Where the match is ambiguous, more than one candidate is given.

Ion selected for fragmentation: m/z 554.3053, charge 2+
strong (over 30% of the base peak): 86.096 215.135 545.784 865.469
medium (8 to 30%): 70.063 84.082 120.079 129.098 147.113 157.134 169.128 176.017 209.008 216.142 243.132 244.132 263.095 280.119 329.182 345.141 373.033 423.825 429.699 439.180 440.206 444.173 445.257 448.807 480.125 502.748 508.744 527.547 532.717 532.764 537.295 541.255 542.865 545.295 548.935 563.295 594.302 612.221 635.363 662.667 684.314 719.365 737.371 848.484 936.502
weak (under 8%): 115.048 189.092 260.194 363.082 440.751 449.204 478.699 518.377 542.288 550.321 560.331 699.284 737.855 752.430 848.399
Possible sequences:
#1 LENTINYIK	90%
Formula: C50H82N12O16; Precursor error: -1.0 ppm; Backbone bonds with an ion: 4 of 8
Fragment annotation: 86.096 L/I immonium | 147.113 y1 | 215.135 a2 | 243.132 b2 | 260.194 y2 | 329.182 a3 | 440.206 b4-H2O | 537.295 y4 | 545.295 precursor-H2O(2+) | 545.784 precursor-NH3(2+) | 848.399 b7 | 865.469 y7

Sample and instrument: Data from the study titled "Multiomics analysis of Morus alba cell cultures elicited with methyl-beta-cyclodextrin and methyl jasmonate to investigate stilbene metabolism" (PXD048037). Biological source: Morus alba. Conditions of this sample: material: suspension culture cells; extract: total protein, phenol extraction, tryptic digest. Protein digestion was performed with trypsin. The mass spectrometer used was 6550 iFunnel Q-TOF LC/MS, with CID as the fragmentation method.